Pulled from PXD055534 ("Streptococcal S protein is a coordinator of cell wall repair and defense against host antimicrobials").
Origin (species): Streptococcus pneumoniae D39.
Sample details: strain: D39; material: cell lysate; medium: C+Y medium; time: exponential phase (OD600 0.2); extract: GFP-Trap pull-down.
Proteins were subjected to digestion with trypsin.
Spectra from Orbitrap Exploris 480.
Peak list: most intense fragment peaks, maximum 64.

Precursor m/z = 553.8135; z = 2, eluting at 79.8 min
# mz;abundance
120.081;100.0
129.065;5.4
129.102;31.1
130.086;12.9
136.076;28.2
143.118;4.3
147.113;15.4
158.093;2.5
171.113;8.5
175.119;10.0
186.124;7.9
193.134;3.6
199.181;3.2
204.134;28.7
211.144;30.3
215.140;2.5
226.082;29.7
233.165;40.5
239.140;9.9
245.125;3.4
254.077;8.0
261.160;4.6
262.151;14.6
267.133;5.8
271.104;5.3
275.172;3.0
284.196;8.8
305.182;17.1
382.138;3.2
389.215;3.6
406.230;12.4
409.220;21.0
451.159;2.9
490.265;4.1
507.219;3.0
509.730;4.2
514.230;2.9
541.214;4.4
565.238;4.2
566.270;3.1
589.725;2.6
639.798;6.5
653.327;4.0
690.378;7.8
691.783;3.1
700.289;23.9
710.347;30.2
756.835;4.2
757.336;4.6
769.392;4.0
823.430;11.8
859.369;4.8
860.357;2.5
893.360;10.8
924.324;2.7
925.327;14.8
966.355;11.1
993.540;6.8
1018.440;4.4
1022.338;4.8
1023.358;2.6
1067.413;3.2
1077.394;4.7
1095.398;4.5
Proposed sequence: IGLIGYTNAGK (99%)
PTMs: none
Theoretical neutral mass: 1105.6132 Da
Mass error: -0.6 ppm
Matched intensity: 30%
Bonds covered: 10 of 10
Protein match: GTPase HflX (hflX, A0A0H2ZQ13)
Position in protein: 201-211
Organism: Streptococcus pneumoniae
Residues whose order the peaks leave open: none
Explained peaks: 147.113 y1 | 204.134 y2 | 275.172 y3 | 389.215 y4 | 490.265 y5 | 653.327 y6 | 710.347 y7 | 823.430 y8 | 993.540 y10 | 171.113 b2 | 284.196 b3 | 129.102 y1-H2O | 130.086 y1-NH3 | 186.124 y2-H2O | 143.118 a2 | 136.076 imm(Y)